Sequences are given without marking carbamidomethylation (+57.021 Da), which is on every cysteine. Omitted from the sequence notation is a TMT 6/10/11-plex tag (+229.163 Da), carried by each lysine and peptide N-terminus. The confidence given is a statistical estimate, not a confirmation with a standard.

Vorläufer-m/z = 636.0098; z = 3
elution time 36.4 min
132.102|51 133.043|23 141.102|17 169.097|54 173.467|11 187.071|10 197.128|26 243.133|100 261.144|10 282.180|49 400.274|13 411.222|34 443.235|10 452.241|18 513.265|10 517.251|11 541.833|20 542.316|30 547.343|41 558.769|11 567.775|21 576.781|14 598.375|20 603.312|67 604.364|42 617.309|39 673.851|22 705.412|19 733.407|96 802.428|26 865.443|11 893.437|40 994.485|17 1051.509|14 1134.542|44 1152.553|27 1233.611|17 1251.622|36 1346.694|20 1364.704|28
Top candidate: IGFGECTGTVLPALEL - 99%
Modified residues: only the fixed ones
Molecular formula: C83[13C]4H141N18[15N]O26S
Theoretical neutral mass: 1905.0120 Da
Neutral mass: 1905.008 Da
Residues the ladder does not order: I1-G2, P12-L14
Ion assignments:
| m/z | ion |
|---|---|
| 132.102 | y1 |
| 133.043 | imm. C(cam) |
| 141.102 | internal PA-CO |
| 169.097 | internal PA |
| 187.071 | internal GE |
| 243.133 | y2-H2O |
| 261.144 | y2 |
| 282.180 | internal LPA |
| 400.274 | b2 |
| 411.222 | internal PALE |
| 542.316 | y5 |
| 547.343 | b3 |
| 604.364 | b4 |
| 705.412 | a5 |
| 733.407 | b5 |
| 865.443 | a6 |
| 893.437 | b6 |
| 994.485 | b7 |
| 1051.509 | b8 |
| 1134.542 | b9-H2O |
| 1152.553 | b9 |
| 1233.611 | b10-H2O |
| 1251.622 | b10 |
| 1346.694 | b11-H2O |
| 1364.704 | b11 |

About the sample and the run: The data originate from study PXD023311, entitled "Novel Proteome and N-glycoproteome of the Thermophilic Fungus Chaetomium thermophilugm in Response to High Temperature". Species sampled: Thermochaetoides thermophila. Sample conditions: strain: CGMCC 3.17990; material: mycelium; medium: CCM medium; time: 3 days growth; temperature: 30, 50 and 55 °C mixed in one TMT set; fraction: 5. The peptides come from proteins digested with trypsin. How were the spectra acquired? On Q Exactive Plus, using HCD.